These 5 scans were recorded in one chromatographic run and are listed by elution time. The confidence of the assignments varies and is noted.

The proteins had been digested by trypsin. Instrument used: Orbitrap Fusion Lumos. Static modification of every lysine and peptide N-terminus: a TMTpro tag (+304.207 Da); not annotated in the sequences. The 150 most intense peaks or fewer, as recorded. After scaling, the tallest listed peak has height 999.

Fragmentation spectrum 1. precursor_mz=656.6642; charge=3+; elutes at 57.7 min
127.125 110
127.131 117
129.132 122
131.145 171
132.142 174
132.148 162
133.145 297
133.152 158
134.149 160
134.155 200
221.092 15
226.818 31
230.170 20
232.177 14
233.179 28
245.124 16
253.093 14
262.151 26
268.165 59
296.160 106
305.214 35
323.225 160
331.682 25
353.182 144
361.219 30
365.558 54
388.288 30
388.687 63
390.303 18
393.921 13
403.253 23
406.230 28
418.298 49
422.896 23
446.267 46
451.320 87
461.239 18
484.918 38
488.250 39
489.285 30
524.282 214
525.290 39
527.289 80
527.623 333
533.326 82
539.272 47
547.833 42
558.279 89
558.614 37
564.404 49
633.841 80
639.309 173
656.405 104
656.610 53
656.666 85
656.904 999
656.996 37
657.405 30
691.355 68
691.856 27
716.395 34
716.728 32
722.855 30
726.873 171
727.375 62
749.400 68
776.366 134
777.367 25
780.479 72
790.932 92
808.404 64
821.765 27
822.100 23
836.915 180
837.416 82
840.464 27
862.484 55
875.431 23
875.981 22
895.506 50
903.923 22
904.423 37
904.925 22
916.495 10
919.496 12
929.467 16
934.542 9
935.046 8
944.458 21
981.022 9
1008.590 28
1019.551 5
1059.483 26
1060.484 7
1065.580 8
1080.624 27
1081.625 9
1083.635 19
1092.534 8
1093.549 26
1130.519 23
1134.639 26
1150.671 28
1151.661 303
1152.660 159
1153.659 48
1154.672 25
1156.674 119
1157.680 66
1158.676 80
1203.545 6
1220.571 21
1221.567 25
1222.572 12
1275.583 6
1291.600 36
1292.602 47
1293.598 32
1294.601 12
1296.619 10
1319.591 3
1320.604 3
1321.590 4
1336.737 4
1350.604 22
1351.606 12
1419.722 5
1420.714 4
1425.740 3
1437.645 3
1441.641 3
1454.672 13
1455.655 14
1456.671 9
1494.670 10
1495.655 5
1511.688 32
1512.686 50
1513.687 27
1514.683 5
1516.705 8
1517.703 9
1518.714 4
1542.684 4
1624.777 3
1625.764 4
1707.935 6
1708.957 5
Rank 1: EAIGYADS[Dehydrated]VHDYVSR - 0.70; alternatively EAIGYAD[Dehydrated]SVHDYVSR - 0.15
Interpreted peaks, assuming the first: {"262.151": "y(2)", "361.219": "y(3)", "524.282": "y(4)", "639.309": "y(5)", "776.366": "y(6)", "388.687": "y(6)++", "875.431": "y(7)", "944.458": "y(8)", "1059.483": "y(9)", "1130.519": "y(10)", "1350.604": "y(12)", "1093.549": "b(8)", "722.855": "b(11)++", "245.124": "y(2)-NH3", "1275.583": "y(11)-H2O", "1516.705": "y(14)-H2O", "1517.703": "y(14)-NH3", "656.666": "parent+++", "305.214": "tag ion", "127.125": "tag reporter", "127.131": "tag reporter", "129.132": "tag reporter", "131.145": "tag reporter", "132.142": "tag reporter", "132.148": "tag reporter", "133.145": "tag reporter", "133.152": "tag reporter", "134.149": "tag reporter", "134.155": "tag reporter", "525.290": "y(4) isotope", "656.996": "parent+++ isotope", "777.367": "y(6) isotope", "1060.484": "y(9) isotope", "1351.606": "y(12) isotope", "1518.714": "y(14)-NH3 isotope"}

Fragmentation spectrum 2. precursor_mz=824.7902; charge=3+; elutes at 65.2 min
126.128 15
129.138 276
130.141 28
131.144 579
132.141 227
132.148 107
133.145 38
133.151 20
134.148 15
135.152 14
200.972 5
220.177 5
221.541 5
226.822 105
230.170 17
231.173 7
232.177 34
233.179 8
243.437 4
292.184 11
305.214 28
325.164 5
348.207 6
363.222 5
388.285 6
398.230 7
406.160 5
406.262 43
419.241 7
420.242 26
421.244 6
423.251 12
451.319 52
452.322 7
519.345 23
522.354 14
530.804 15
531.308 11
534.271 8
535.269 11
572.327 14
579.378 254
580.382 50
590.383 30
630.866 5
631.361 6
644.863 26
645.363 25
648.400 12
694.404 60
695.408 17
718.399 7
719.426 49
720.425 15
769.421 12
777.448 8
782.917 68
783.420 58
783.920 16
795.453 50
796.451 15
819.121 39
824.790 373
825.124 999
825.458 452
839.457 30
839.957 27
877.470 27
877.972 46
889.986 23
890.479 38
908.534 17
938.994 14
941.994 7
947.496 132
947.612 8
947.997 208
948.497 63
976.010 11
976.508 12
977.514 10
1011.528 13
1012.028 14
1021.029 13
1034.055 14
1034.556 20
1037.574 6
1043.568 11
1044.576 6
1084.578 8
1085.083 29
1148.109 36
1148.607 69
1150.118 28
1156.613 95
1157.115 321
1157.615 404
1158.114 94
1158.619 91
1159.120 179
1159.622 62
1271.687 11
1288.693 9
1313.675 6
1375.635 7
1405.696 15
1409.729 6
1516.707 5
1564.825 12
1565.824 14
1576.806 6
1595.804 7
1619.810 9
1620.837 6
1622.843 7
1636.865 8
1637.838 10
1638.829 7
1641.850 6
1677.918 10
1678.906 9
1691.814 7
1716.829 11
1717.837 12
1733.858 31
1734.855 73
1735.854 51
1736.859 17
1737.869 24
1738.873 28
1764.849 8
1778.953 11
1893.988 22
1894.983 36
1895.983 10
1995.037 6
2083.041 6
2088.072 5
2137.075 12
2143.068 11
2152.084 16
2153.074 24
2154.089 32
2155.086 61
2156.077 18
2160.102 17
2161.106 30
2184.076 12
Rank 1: TLAEGQRVEFEITN[Deamidated]GAK - 0.99
Elemental formula: C96[13C]14H180N24[15N]4O35
Residues the ladder does not order: G5-R7
Interpreted peaks: {"451.319": "y(1)", "522.354": "y(2)", "579.378": "y(3)", "694.404": "y(4)", "795.453": "y(5)", "398.230": "y(5)++", "908.534": "y(6)", "1037.574": "y(7)", "1313.675": "y(9)", "877.470": "y(13)++", "941.994": "y(14)++", "1034.055": "y(16)++", "406.262": "b(1)", "519.345": "b(2)", "590.383": "b(3)", "719.426": "b(4)", "530.804": "b(7)++", "644.863": "b(9)++", "718.399": "b(10)++", "1564.825": "b(11)", "782.917": "b(11)++", "1677.918": "b(12)", "839.457": "b(12)++", "1778.953": "b(13)", "889.986": "b(13)++", "1893.988": "b(14)", "947.496": "b(14)++", "976.010": "b(15)++", "1011.528": "b(16)++", "777.448": "y(5)-H2O", "1043.568": "b(7)-NH3", "1271.687": "b(9)-NH3", "938.994": "b(14)-NH3++", "819.121": "parent-NH3+++", "824.790": "parent+++", "406.160": "internal EFE", "305.214": "tag ion", "126.128": "tag reporter", "129.138": "tag reporter", "130.141": "tag reporter", "131.144": "tag reporter", "132.141": "tag reporter", "132.148": "tag reporter", "133.145": "tag reporter", "133.151": "tag reporter", "134.148": "tag reporter", "135.152": "tag reporter", "452.322": "y(1) isotope", "531.308": "b(7)++ isotope", "580.382": "y(3) isotope", "645.363": "b(9)++ isotope", "695.408": "y(4) isotope", "720.425": "b(4) isotope", "783.420": "b(11)++ isotope", "783.920": "b(11)++ 2nd isotope", "796.451": "y(5) isotope", "825.124": "parent+++ isotope", "825.458": "parent+++ 2nd isotope", "839.957": "b(12)++ isotope", "877.972": "y(13)++ isotope", "890.479": "b(13)++ isotope", "947.997": "b(14)++ isotope", "948.497": "b(14)++ 2nd isotope", "976.508": "b(15)++ isotope", "1012.028": "b(16)++ isotope", "1034.556": "y(16)++ isotope", "1044.576": "b(7)-NH3 isotope", "1565.824": "b(11) isotope", "1894.983": "b(14) isotope", "1895.983": "b(14) 2nd isotope"}

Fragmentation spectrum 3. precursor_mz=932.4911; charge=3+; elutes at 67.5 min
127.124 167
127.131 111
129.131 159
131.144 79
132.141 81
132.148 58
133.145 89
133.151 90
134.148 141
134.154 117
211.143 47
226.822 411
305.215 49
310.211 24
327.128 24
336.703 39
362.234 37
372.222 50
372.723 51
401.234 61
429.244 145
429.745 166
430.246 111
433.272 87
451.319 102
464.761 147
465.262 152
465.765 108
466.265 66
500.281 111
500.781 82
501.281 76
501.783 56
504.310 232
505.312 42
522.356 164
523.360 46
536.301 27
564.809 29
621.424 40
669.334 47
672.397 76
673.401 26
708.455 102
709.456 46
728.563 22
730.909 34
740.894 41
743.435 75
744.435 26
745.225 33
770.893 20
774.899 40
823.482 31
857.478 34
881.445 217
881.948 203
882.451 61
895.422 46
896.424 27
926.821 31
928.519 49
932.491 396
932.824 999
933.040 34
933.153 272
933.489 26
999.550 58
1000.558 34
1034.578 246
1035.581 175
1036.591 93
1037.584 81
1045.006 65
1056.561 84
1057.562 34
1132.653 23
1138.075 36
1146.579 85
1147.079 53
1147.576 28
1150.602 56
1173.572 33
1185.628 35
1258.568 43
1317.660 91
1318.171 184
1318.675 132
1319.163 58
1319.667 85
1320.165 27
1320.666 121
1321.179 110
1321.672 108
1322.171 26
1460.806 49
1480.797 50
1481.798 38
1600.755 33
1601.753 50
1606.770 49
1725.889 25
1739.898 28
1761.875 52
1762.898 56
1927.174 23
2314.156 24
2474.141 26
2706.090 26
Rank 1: GAAPAAGGAAAGGMPLVDPNDSVAK + a sodium ion in place of a proton (+21.982 Da) (site open) - 0.90
Interpreted peaks: {"451.319": "y(1)", "522.356": "y(2)", "621.424": "y(3)", "708.455": "y(4)", "823.482": "y(5)", "1034.578": "y(7)", "1480.797": "y(11)", "740.894": "y(11)++", "1146.579": "y(22)++", "362.234": "b(1)", "433.272": "b(2)", "504.310": "b(3)", "672.397": "b(5)", "743.435": "b(6)", "857.478": "b(8)", "928.519": "b(9)", "999.550": "b(10)", "1761.875": "b(18)", "1138.075": "y(22)-NH3++", "926.821": "parent-NH3+++", "932.491": "parent+++", "310.211": "internal PLV", "327.128": "internal PND", "305.215": "tag ion", "127.124": "tag reporter", "127.131": "tag reporter", "129.131": "tag reporter", "131.144": "tag reporter", "132.141": "tag reporter", "132.148": "tag reporter", "133.145": "tag reporter", "133.151": "tag reporter", "134.148": "tag reporter", "134.154": "tag reporter", "505.312": "b(3) isotope", "523.360": "y(2) isotope", "673.401": "b(5) isotope", "709.456": "y(4) isotope", "744.435": "b(6) isotope", "932.824": "parent+++ isotope", "933.153": "parent+++ 2nd isotope", "933.489": "parent+++ 3rd isotope", "1000.558": "b(10) isotope", "1035.581": "y(7) isotope", "1036.591": "y(7) 2nd isotope", "1147.079": "y(22)++ isotope", "1147.576": "y(22)++ 2nd isotope", "1481.798": "y(11) isotope"}

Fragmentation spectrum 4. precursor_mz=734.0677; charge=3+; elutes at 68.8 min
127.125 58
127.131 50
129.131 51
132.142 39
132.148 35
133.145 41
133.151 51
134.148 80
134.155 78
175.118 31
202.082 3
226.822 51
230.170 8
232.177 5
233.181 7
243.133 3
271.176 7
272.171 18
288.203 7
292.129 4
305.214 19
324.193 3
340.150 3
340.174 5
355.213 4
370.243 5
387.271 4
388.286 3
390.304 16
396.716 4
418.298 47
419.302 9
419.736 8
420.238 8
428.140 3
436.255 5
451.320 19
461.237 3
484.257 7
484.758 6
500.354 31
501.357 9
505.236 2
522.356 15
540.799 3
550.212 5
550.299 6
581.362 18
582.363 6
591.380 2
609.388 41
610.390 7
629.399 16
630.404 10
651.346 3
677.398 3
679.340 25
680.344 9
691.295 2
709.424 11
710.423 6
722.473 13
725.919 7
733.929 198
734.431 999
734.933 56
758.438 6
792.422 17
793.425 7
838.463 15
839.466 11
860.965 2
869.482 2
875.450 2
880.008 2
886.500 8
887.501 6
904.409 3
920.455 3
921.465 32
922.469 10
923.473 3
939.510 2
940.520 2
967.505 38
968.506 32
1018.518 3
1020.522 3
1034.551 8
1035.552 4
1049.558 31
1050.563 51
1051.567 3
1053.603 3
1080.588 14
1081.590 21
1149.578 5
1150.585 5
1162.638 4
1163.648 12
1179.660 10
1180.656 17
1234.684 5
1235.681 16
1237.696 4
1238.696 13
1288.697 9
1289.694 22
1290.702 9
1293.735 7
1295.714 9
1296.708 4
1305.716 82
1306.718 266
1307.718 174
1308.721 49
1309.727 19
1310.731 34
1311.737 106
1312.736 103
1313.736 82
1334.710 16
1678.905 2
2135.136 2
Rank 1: MNEIEIDSNQLSAK - 0.90
Elemental formula: C81[13C]14H160N20[15N]4O32S
Residues the ladder does not order: S8-Q10
Interpreted peaks: {"451.320": "y(1)", "522.356": "y(2)", "609.388": "y(3)", "722.473": "y(4)", "436.255": "b(1)", "550.299": "b(2)", "679.340": "b(3)", "792.422": "b(4)", "921.465": "b(5)", "1034.551": "b(6)", "1149.578": "b(7)", "591.380": "y(3)-H2O", "651.346": "a(3)", "305.214": "tag ion", "127.125": "tag reporter", "127.131": "tag reporter", "129.131": "tag reporter", "132.142": "tag reporter", "132.148": "tag reporter", "133.145": "tag reporter", "133.151": "tag reporter", "134.148": "tag reporter", "134.155": "tag reporter", "610.390": "y(3) isotope", "680.344": "b(3) isotope", "793.425": "b(4) isotope", "922.469": "b(5) isotope", "923.473": "b(5) 2nd isotope", "1035.552": "b(6) isotope", "1150.585": "b(7) isotope"}

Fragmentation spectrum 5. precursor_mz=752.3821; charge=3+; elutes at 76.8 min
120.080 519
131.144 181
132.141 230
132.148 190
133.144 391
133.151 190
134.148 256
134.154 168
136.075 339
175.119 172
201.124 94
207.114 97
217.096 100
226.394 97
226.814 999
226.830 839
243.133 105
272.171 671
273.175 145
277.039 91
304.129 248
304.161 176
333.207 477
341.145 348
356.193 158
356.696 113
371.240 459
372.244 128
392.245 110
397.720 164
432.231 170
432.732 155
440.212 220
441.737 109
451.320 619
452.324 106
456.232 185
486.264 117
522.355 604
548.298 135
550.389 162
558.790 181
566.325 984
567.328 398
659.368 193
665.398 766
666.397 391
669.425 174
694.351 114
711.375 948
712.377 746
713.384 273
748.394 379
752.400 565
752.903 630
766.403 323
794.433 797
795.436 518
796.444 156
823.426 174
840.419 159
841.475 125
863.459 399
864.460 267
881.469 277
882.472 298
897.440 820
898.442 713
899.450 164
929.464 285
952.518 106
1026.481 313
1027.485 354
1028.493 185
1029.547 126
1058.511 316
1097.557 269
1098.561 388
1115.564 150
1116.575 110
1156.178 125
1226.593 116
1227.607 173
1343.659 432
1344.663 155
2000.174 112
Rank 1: GGFVESFSLEGEPQDVPR as its M+1 isotope - 0.99
Elemental formula: C94[13C]7H153N23[15N]2O33
Residues the ladder does not order: G1-F3, P13-Q14
Interpreted peaks: {"175.119": "y(1)", "272.171": "y(2)", "371.240": "y(3)", "486.264": "y(4)", "711.375": "y(6)", "356.193": "y(6)++", "840.419": "y(7)", "897.440": "y(8)", "1026.481": "y(9)", "1226.593": "y(11)", "566.325": "b(3)", "665.398": "b(4)", "794.433": "b(5)", "881.469": "b(6)", "1115.564": "b(8)", "694.351": "y(6)-NH3", "440.212": "y(8)-H2O++", "863.459": "b(6)-H2O", "1097.557": "b(8)-H2O", "201.124": "internal SL", "243.133": "internal LE", "341.145": "internal PQD", "120.080": "Imm-F", "131.144": "tag reporter", "132.141": "tag reporter", "132.148": "tag reporter", "133.144": "tag reporter", "133.151": "tag reporter", "134.148": "tag reporter", "134.154": "tag reporter", "273.175": "y(2) isotope", "356.696": "y(6)++ isotope", "372.244": "y(3) isotope", "567.328": "b(3) isotope", "666.397": "b(4) isotope", "712.377": "y(6) isotope", "713.384": "y(6) 2nd isotope", "795.436": "b(5) isotope", "796.444": "b(5) 2nd isotope", "864.460": "b(6)-H2O isotope", "882.472": "b(6) isotope", "898.442": "y(8) isotope", "899.450": "y(8) 2nd isotope", "1027.485": "y(9) isotope", "1028.493": "y(9) 2nd isotope", "1098.561": "b(8)-H2O isotope", "1116.575": "b(8) isotope"}